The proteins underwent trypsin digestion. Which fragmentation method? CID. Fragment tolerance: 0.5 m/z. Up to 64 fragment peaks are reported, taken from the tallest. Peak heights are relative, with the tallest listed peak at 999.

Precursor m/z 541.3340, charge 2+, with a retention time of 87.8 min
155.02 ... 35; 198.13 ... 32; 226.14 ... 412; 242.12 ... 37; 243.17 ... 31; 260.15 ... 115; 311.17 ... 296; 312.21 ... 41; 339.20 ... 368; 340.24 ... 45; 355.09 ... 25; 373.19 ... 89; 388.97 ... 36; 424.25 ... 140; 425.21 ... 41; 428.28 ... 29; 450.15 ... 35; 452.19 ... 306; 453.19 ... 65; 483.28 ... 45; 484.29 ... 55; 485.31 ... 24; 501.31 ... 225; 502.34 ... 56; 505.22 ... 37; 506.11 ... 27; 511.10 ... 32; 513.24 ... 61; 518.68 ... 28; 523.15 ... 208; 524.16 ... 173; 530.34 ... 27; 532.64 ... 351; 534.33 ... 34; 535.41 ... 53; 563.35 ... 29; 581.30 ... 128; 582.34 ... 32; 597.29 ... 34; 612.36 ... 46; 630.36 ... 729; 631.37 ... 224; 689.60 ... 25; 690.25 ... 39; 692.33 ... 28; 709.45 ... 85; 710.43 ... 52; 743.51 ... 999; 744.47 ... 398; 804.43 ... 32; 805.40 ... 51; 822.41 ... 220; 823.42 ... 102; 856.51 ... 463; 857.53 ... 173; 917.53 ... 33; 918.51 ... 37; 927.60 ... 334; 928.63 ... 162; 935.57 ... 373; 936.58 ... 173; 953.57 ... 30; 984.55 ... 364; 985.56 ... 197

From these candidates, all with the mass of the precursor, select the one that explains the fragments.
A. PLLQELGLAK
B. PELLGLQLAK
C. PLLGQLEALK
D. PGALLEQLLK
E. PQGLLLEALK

D

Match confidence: secure
Fragment matches: 260.15 [y2]; 373.19 [y3]; 501.31 [y4]; 630.36 [y5]; 743.51 [y6]; 856.51 [y7]; 927.60 [y8]; 984.55 [y9]; 155.02 [b2]; 226.14 [b3]; 339.20 [b4]; 452.19 [b5]; 581.30 [b6]; 709.45 [b7]; 822.41 [b8]; 935.57 [b9]; 242.12 [y2-H2O]; 483.28 [y4-H2O]; 612.36 [y5-H2O]; 563.35 [b6-H2O]; 692.33 [b7-NH3]; 804.43 [b8-H2O]; 805.40 [b8-NH3]; 917.53 [b9-H2O]; 918.51 [b9-NH3]; 198.13 [a3]; 311.17 [a4]; 424.25 [a5]; 532.64 [precursor-H2O++]; 453.19 [b5 isotope]; 502.34 [y4 isotope]; 582.34 [b6 isotope]; 631.37 [y5 isotope]; 744.47 [y6 isotope]; 823.42 [b8 isotope]; 857.53 [y7 isotope]; 928.63 [y8 isotope]; 936.58 [b9 isotope]; 985.56 [y9 isotope]